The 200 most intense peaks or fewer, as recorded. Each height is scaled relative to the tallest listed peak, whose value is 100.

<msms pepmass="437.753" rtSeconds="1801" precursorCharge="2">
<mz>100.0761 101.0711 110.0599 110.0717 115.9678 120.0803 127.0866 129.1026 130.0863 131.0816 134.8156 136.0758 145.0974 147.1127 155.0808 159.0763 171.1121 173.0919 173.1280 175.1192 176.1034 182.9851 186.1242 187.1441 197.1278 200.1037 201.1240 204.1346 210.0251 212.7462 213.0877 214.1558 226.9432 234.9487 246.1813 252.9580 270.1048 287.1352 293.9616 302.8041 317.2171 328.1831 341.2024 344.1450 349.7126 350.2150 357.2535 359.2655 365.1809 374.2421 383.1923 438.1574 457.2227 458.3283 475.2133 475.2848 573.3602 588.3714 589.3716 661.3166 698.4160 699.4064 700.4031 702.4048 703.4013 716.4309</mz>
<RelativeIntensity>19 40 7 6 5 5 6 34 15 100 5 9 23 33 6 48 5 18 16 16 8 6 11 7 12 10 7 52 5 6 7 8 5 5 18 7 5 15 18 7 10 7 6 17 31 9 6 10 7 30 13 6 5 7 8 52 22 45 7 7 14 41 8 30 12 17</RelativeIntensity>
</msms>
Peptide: SAQLTGLGK
Match confidence: firm, 99%
Competing matches: -
Share of listed intensity explained: 60%; Bond coverage: 7 of 8; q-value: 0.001; Precursor neutral mass: 873.491 Da; Order not fixed by the main ion series: S1-A2
Peak assignments: 131.0816: a2 | 475.2848: y5 | 204.1346: y2 | 159.0763: b2 | 588.3714: y6 | 699.4064: y7-NH3 | 101.0711: immonium Q | 129.1026: y1-H2O | 147.1127: y1 | 349.7126: y7-H2O^2 | 374.2421: y4 | 716.4309: y7 | 130.0863: y1-NH3 | 287.1352: b3 | 698.4160: y7-H2O | 383.1923: b4-NH3 | 186.1242: y2-H2O | 317.2171: y3 | 200.1037: internal AQ | 350.2150: y7-H2O^2 iso1 | 589.3716: y6 iso1 | 171.1121: internal GL | 270.1048: b3-NH3

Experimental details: The study covers Mus musculus and Rattus norvegicus. Sample details: genotype: T178B knockdown (shRNA); treatment: affinity purification with anti-PTPRS; method: Q Exactive HF-X, HCD top25. The proteins had been digested by trypsin.